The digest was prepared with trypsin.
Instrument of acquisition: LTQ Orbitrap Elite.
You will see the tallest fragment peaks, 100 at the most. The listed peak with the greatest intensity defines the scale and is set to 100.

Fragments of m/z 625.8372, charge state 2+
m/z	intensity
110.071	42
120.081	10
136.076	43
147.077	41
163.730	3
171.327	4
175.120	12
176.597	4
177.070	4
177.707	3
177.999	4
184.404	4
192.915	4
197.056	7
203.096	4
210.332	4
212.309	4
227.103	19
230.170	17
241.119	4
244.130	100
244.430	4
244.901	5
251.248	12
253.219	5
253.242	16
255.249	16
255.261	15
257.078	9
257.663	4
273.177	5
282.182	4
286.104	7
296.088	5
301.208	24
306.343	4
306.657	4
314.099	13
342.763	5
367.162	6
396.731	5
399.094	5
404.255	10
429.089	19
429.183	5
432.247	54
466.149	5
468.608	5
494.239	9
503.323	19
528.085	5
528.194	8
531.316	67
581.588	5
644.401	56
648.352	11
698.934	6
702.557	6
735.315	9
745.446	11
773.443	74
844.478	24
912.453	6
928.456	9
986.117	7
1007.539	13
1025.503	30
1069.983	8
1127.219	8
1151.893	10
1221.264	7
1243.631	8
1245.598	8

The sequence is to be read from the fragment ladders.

The uncharged mass of the precursor at m/z 625.8372 (2+) is 1249.660 Da.

The b ions, taken from the N-terminus, build up from a proton (1.007):
b1 301.208: +300.201 = A with the terminal +229.16
b2 432.247: +131.039 = M
b3 531.316: +99.069 = V
b4 644.401: +113.085 = L/I
b5 773.443: +129.042 = E
b6 844.478: +71.035 = A
b7 1007.539: +163.061 = Y
Spacing between the final b ion and MH+ minus water: 225.12 = a gap (could be P + Q, in either order)

Combined: (tmt)-AMVLEAY[gap 225.12]. These steps give only the mass of each gap. L stands for leucine or isoleucine, which have the same mass.

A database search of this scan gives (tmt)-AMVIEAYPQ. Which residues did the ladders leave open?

225.12 Da is PQ, whose residues add up to 225.111.
The whole peptide comes to 1249.658 Da, against 1249.660 measured.

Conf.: very high
Annotated peaks:
136.076	immonium Y
147.077	y1+
227.103	y2-NH3+
230.170	intact tag
244.130	y2+
301.208	b1+
404.255	a2+
432.247	b2+
503.323	a3+
531.316	b3+
644.401	b4+
745.446	a5+
773.443	b5+
844.478	b6+
1007.539	b7+